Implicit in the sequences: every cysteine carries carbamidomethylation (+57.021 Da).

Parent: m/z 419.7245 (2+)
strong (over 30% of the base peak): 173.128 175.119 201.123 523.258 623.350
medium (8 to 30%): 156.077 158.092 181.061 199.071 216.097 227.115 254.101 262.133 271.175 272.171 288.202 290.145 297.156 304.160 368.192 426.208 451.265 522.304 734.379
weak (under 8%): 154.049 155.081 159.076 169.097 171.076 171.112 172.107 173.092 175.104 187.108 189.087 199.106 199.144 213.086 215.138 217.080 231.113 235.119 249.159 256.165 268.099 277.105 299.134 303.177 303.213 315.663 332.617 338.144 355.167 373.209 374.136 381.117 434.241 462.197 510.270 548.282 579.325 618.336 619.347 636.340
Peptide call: SQTAYLR
Confidence in the match: 99%
Chemical formula: C36H59N11O12 | Theoretical neutral mass: 837.4345 Da | Explained intensity: 35% | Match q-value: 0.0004 | Protein match: TIGR02302 family protein (SPO0335, Q5LXB7) | Position in protein: 446-452 | Taxon: Ruegeria pomeroyi | Observed mass: 837.434 Da
Peaks accounted for: 175.12 is y1, 288.20 is y2, 451.27 is y3, 522.30 is y4, 623.35 is y5, 216.10 is b2, 158.09 is y1-NH3, 271.18 is y2-NH3, 434.24 is y3-NH3, 734.38 is y6-NH3, 199.07 is b2-NH3, 299.13 is b3-H2O

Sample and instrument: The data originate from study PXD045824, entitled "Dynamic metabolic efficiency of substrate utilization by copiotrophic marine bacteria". Organisms in this study: Alteromonas macleodii and Ruegeria pomeroyi DSS-3. Sample details: strain: DSS-3; material: cells; medium: acetate. Protease used: trypsin. Spectrometer: Orbitrap Fusion.